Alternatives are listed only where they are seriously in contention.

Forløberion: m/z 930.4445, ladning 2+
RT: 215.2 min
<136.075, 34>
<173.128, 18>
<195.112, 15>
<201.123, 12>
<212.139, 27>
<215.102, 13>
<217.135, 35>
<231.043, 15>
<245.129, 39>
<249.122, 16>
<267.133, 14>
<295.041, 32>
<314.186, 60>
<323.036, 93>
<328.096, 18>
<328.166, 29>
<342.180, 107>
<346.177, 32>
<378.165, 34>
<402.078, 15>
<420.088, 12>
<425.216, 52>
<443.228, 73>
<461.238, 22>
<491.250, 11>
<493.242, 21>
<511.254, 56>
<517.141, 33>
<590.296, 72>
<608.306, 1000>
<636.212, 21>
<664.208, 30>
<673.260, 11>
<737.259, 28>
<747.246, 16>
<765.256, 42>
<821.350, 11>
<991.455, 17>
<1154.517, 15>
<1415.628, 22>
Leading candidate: MLTVGGFYGLDESDLDK
Est. probability: 90%
Modified residues: none; Molecular formula: C82H126N18O29S; Calculated monoisotopic mass: 1858.8659 Da; Precursor error: +4.6 ppm; Backbone bonds with an ion: 6 of 16; Protein: 2-oxoglutarate dehydrogenase complex component E1 (OGDH, F6WZI4); Neutral mass: 1858.874 Da
Marked peaks: immonium Y = 136.075; a2+ = 217.135; b2+ = 245.129; b3-H2O+ = 328.166; b3+ = 346.177; y7+ = 821.350; y9+ = 991.455; y10+ = 1154.517; y13+ = 1415.628

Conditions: The study covers Callithrix jacchus and Mus musculus. Recorded for this sample: health: normal; time: adult; extract: postsynaptic density fraction. Proteins were cut into peptides with trypsin. Note that the data were acquired on Q Exactive HF-X with HCD fragmentation.